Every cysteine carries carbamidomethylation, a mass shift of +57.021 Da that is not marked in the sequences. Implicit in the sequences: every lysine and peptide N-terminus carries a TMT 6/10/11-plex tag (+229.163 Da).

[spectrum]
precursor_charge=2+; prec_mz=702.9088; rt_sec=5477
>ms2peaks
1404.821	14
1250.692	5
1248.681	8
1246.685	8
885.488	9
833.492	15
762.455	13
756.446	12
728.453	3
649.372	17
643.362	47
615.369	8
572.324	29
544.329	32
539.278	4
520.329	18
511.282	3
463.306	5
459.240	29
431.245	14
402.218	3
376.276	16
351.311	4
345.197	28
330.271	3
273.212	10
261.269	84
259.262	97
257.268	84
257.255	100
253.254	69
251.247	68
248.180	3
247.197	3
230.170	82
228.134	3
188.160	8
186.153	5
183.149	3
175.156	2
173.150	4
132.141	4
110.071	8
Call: DNLAIEGSK 0.99
Modified residues: only the fixed ones
Theoretical neutral mass: 1403.8026 Da
Share of listed intensity explained: 38%
Bonds covered: 8 of 8
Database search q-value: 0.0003
Source protein: Myeloid leukemia factor 1 (MGAL_10B001695, A0A8B6BGN5)
Protein's organism: Mytilus galloprovincialis
Precursor neutral mass: 1403.803 Da
Order taken from the database: none
Peak annotations: 230.170 tag ion | 345.197 b_1 | 376.276 y_1 | 431.245 a_2 | 459.240 b_2 | 463.306 y_2 | 520.329 y_3 | 544.329 a_3 | 572.324 b_3 | 615.369 a_4 | 643.362 b_4 | 649.372 y_4 | 728.453 a_5 | 756.446 b_5 | 762.455 y_5 | 833.492 y_6 | 885.488 b_6

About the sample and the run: Taxon: Mytilus galloprovincialis. Sample details: material: oocytes; multiplexed conditions: seawater control, DMSO 1.5 M, ethylene glycol 1.5 M, each cryoprotectant with flash freezing or monitored slow freezing; fraction: 3. The digesting enzyme was trypsin. Acquired on LTQ Orbitrap Elite.